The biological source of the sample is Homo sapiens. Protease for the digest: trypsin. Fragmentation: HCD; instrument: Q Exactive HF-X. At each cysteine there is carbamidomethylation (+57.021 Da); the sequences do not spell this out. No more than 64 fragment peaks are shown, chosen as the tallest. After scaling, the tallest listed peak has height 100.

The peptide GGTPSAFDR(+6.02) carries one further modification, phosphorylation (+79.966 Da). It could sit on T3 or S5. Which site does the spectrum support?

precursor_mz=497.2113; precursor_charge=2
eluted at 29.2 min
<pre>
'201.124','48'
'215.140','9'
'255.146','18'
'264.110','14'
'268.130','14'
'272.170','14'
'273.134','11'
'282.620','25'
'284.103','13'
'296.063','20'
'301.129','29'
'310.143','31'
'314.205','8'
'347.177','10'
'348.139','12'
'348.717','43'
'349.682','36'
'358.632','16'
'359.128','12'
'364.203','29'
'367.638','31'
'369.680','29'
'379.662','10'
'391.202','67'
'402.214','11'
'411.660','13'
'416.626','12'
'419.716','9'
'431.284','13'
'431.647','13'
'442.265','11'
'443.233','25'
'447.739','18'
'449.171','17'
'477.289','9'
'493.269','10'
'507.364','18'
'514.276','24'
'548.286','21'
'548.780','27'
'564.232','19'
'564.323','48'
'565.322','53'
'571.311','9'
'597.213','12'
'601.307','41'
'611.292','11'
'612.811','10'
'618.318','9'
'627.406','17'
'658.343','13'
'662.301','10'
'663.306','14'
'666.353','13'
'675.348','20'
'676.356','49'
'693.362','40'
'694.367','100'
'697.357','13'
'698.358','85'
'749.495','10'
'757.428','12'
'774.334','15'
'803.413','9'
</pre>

On the basis of y6^2 at 349.682, y5 at 601.307 and y6 at 698.358, the site that fits is T3, not S5. The modification is assigned to T3: GGT(+79.97)PSAFDR(+6.02).

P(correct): 99%
Annotated peaks: {"296.063": "b3", "349.682": "y6^2", "391.202": "y7-H3PO4^2", "419.716": "y8-H3PO4^2", "443.233": "y3", "514.276": "y4", "601.307": "y5", "698.358": "y6"}